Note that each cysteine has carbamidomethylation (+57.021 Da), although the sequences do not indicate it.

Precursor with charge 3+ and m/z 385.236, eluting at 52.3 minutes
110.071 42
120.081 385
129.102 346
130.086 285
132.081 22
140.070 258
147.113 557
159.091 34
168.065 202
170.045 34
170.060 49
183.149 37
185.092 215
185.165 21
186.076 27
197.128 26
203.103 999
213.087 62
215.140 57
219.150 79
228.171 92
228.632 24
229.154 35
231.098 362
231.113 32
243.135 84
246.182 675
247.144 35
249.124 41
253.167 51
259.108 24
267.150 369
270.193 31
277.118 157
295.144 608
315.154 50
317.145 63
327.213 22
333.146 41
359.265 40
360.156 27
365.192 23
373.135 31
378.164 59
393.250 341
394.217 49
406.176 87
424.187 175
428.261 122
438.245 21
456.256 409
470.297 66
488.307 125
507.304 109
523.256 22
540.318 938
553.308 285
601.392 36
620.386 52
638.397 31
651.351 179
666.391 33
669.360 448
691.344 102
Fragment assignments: 129.102 -> y1-18, 130.086 -> y1-17, 147.113 -> y1, 228.171 -> y2-18, 228.632 -> b4^2+, 229.154 -> y2-17, 246.182 -> y2, 253.167 -> b2-17, 270.193 -> b2, 327.213 -> b3, 359.265 -> y3, 428.261 -> a4, 438.245 -> b4-18, 456.256 -> b4, 470.297 -> y4-18, 488.307 -> y4, 553.308 -> b5, 601.392 -> y5, 638.397 -> a6, 666.391 -> b6
Candidate: LRGEPLELVK
Confidence: 99%
Mods: none
Elemental formula: C52H92N14O15
Calculated mass: 1152.6867 Da
Bond coverage: 8 of 9
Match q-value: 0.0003
Observed mass: 1152.686 Da
Order not shown by the fragments: L1-R2

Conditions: Cleaved with trypsin. The measurements were made on Orbitrap Exploris 480.